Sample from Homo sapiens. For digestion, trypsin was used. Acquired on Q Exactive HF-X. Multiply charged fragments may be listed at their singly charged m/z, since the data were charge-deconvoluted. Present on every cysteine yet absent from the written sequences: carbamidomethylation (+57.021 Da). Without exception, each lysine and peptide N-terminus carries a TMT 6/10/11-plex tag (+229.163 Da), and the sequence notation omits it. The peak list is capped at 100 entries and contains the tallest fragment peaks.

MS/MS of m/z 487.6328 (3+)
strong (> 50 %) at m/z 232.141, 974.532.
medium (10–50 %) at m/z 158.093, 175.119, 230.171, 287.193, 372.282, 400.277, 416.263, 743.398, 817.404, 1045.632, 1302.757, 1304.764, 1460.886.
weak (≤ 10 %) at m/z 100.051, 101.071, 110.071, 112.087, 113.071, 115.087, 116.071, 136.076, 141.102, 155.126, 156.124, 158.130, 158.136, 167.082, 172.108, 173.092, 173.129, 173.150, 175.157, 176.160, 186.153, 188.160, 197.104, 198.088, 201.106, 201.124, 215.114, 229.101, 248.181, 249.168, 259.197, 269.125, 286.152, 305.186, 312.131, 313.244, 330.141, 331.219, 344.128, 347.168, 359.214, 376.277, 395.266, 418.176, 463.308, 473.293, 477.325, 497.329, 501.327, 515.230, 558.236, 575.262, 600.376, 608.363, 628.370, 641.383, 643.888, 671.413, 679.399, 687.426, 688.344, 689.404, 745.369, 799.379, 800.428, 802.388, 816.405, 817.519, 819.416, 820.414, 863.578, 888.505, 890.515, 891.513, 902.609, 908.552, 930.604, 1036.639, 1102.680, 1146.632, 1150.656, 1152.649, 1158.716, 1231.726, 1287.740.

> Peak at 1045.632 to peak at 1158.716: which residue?
The gap is 113.084, which matches leucine or isoleucine (L/I), residue mass 113.084.

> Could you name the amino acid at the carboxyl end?
Residue: arginine (R).

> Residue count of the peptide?
The peptide has 8 residues.

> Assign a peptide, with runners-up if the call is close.
1) ETKLDLQR, 0.99

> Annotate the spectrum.
230.171 = whole tag, 1460.886 = precursor, 1045.632 = b5, 175.119 = y1, 416.263 = y3, 158.093 = y1-NH3, 112.087 = immonium R-NH3, 817.519 = b3, 1158.716 = b6, 359.214 = b1, 930.604 = b4, 902.609 = a4, 1102.680 = y7, 331.219 = a1, 101.071 = immonium Q, 286.152 = y2-NH3, 643.888 = b7 2+

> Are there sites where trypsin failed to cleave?
n = 1; after K3.

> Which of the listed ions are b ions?
b1, b3, b4, b5, b6 and b7.

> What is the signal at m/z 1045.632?
The peak at m/z 1045.632 is assigned to b5, which represents the first 5 residues (ETKLD), charge 1+.

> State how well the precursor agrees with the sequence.
The theoretical value, m/z 487.6328, yields a relative error of +0.1 ppm.